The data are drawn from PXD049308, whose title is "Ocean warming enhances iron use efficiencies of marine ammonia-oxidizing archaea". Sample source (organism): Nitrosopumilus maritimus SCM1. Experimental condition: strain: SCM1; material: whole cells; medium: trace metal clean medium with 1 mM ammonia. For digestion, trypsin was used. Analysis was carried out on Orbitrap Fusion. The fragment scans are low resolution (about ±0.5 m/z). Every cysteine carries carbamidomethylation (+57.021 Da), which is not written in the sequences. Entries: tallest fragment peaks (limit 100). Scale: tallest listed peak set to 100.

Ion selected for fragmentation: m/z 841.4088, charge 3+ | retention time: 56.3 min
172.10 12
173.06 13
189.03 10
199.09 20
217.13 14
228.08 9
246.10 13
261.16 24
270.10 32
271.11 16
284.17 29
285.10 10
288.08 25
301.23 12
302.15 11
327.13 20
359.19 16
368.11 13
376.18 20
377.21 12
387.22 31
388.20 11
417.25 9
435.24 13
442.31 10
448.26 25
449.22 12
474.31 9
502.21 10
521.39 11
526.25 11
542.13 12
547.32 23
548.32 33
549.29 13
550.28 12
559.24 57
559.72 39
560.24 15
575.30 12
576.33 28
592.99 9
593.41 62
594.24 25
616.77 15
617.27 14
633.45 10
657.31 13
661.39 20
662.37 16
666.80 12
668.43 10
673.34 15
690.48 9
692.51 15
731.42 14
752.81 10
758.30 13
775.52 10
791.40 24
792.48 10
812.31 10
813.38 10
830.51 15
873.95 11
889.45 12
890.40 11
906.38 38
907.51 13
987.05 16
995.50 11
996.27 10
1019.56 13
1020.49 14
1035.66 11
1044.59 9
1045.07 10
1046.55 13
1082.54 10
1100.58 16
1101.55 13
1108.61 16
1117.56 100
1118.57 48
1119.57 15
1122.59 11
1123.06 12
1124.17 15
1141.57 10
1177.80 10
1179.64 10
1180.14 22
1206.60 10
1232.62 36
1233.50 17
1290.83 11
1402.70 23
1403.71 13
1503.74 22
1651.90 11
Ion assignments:
  199.09 b_2-H2O+
  217.13 b_2+
  261.16 y_2+
  270.10 b_3-H2O+
  288.08 b_3+
  359.19 y_3-NH3+
  376.18 y_3+
  417.25 b_4-H2O+
  435.24 b_4+
  548.32 b_5+
  549.29 b_5+ isotope
  559.24 y_10++
  576.33 y_5+
  616.77 y_11++
  661.39 b_6+
  673.34 y_12++
  775.52 b_7+
  791.40 y_7+
  792.48 y_7+ isotope
  889.45 b_8-NH3+ or y_8-NH3+
  906.38 y_8+ or b_8+
  1019.56 b_9+
  1020.49 y_9+
  1044.59 y_19++
  1117.56 y_10+
  1118.57 y_10+ isotope
  1122.59 b_21-H2O++
  1179.64 b_22-H2O++
  1232.62 y_11+
  1233.50 y_11+ isotope
  1290.83 b_12+
  1402.70 y_13+
  1403.71 y_13+ isotope
  1503.74 y_14+
First choice: DTAFLLNMITGLDPNDNTTVDNK [99%]
Elemental formula: C107H172N28O40S | Calculated mass: 2521.2006 Da | Precursor error: +1.6 ppm | Matched intensity: 45% | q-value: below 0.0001 | Protein match: Glutamyl-tRNA(Gln) amidotransferase subunit A (gatA, A9A1D0) | Measured neutral mass: 2521.205 Da | Residues whose order the peaks leave open: D1-T2, M8-I9, N15-D16, N17-T18, T19-V20, N22-K23